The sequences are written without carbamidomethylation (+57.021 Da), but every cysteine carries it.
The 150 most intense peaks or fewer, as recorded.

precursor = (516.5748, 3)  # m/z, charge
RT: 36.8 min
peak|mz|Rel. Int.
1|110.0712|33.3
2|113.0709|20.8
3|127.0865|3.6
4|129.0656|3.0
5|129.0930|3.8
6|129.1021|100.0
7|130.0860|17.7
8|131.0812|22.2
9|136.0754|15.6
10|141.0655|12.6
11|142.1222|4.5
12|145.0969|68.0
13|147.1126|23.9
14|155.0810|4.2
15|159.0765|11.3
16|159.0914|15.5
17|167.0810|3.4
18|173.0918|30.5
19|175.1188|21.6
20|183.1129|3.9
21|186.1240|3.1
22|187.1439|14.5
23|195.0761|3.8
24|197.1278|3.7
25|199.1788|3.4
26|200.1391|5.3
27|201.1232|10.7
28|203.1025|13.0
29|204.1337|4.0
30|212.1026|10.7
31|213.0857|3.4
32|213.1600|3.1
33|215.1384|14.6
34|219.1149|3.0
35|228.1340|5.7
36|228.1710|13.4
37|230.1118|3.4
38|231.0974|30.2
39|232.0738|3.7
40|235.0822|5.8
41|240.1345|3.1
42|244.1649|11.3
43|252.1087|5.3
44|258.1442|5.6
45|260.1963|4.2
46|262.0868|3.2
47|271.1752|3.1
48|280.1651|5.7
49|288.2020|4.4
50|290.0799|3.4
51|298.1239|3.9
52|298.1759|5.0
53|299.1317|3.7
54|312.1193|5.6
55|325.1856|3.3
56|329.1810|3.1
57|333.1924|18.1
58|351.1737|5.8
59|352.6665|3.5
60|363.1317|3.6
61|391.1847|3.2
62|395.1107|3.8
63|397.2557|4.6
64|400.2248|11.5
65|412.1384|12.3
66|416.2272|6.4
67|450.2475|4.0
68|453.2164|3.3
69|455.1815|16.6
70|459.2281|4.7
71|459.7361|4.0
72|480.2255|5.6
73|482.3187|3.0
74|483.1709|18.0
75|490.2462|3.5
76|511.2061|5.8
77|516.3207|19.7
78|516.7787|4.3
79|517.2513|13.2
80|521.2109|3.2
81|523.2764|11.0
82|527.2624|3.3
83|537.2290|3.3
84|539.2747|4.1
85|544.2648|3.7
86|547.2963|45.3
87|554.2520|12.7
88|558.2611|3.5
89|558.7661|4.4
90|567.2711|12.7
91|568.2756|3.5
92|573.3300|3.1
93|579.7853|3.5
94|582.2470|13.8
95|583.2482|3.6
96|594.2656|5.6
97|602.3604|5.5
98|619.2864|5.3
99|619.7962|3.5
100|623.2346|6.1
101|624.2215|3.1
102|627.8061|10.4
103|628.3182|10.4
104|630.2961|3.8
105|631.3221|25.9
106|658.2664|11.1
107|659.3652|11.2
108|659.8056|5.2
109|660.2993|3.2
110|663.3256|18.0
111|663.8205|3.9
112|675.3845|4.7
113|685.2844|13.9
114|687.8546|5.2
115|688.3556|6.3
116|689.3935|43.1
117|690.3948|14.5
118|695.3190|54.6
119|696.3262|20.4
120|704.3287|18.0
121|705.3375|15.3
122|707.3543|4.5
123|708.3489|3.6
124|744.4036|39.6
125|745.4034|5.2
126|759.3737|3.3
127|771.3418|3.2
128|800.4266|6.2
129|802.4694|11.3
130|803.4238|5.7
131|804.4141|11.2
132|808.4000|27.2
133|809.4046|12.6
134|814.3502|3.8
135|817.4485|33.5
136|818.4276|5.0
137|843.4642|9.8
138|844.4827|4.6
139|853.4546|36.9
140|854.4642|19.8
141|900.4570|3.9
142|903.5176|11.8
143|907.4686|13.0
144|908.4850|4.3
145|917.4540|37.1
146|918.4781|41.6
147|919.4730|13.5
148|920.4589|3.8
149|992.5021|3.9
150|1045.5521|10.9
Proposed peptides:
1. GTACNHVISQM[Oxidation]WK, 0.99
Modifications: oxidation on M11 | Molecular formula: C65H102N20O20S2 | Monoisotopic mass: 1546.7021 Da | Error: +0.3 ppm | Intensity explained: 32% | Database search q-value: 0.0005 | Protein: Calcium-transporting ATPase (MEDL_15217, A0A8S3R0W7) | Protein positions: 376-388 | Organism: Mytilus edulis
Fragment assignments:
147.11 → y1+
333.19 → y2+
480.23 → y3+
695.32 → y5+
808.40 → y6+
907.47 → y7+
579.79 → y9++
659.81 → y10++
159.08 → b2+
230.11 → b3+
129.10 → y1-H2O+
130.09 → y1-NH3+
416.23 → y3-CH4SO+
631.32 → y5-CH4SO+
744.40 → y6-CH4SO+
627.81 → y10-CH4SO++
141.07 → b2-H2O+
212.10 → b3-H2O+
623.23 → b6-H2O+
624.22 → b6-NH3+
312.12 → b6-H2O++
131.08 → a2+
329.18 → internal ISQ
363.13 → internal SQM[Oxidation]
412.14 → internal CNH
511.21 → internal CNHV
110.07 → imm H
159.09 → imm W
696.33 → y5+ M+1
745.40 → y6-CH4SO+ M+1
809.40 → y6+ M+1

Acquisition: Sampled organism(s): Mytilus edulis. Experimental condition: material: digestive gland mitochondria; extract: phosphoprotein enrichment; treatment: hypoxia-reoxygenation (10 min anoxia, 15 min reoxygenation). The proteins had been digested by trypsin. Instrument used: Q Exactive.